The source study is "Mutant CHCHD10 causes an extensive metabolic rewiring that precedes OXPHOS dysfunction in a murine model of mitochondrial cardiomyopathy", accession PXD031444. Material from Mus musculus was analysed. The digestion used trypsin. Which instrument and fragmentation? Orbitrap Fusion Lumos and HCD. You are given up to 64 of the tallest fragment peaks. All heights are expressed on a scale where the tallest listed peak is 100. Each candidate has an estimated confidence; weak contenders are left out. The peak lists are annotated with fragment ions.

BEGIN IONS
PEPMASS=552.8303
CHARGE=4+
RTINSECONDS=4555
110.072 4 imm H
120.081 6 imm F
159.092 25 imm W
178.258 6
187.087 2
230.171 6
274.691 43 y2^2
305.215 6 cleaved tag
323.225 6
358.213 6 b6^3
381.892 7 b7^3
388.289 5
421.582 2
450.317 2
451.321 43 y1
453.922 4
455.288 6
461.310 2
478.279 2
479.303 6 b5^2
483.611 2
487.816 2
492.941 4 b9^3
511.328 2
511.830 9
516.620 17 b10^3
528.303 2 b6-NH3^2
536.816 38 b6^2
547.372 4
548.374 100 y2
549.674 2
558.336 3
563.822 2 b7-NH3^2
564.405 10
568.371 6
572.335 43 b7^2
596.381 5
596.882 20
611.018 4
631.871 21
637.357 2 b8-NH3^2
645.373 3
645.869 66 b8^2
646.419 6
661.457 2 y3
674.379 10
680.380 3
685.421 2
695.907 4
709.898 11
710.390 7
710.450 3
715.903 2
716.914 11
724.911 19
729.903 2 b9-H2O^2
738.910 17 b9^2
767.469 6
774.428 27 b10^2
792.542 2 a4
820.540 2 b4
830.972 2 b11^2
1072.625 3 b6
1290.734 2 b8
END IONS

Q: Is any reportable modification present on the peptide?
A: Yep: a TMTpro tag on the N-terminus and a TMTpro tag on K13.

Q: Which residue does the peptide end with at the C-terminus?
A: K (lysine).

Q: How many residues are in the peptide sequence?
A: 13 residues in total.

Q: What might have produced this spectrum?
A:
1. (tmtpro)-RFLVHDAFWALPK(tmtpro), firm, 99%